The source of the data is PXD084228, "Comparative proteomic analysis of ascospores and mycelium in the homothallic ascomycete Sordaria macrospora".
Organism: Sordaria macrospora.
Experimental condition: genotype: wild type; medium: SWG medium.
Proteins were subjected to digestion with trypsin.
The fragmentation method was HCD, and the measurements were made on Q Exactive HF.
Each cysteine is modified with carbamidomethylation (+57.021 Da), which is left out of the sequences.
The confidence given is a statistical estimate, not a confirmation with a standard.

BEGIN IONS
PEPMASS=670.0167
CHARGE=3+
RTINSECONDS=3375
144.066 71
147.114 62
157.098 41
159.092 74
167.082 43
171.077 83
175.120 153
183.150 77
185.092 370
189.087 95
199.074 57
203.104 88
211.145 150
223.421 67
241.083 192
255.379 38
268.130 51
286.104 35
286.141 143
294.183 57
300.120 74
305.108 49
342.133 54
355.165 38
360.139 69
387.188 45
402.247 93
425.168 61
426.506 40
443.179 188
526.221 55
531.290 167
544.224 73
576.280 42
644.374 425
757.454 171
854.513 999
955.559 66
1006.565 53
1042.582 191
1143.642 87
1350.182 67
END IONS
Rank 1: (+42.01)-TDTTTTTTTSTPLLEQVR
Confidence in the match: highly likely, 90%
Mods: acetylation on the N-terminus | Molecular formula: C83H142N22O35 | Mass error: +13.7 ppm | Share of listed intensity explained: 81% | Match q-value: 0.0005 | Protein: TPR repeat-containing protein (SMACR_07281, A0A8S8ZLY3) | Protein's organism: Sordaria macrospora | Observed mass: 2007.028 Da | Order not shown by the fragments: D2-T3, Q16-V17
Interpreted peaks:
y7 854.513
y5 644.374
internal TT-H2O 185.092
b2-H2O 241.083
y9 1042.582
b4-H2O 443.179
y6 757.454
y4 531.290
y1 175.120
internal PL 211.145
internal STP 286.141
internal TS 189.087
y3 402.247
internal TT 203.104
y10 1143.642
internal TS-H2O 171.077
internal PL-CO 183.150
b5-H2O 544.224
b1 144.066
b3 360.139
y8 955.559
b3-H2O 342.133
internal STP-H2O 268.130
internal TSTP 387.188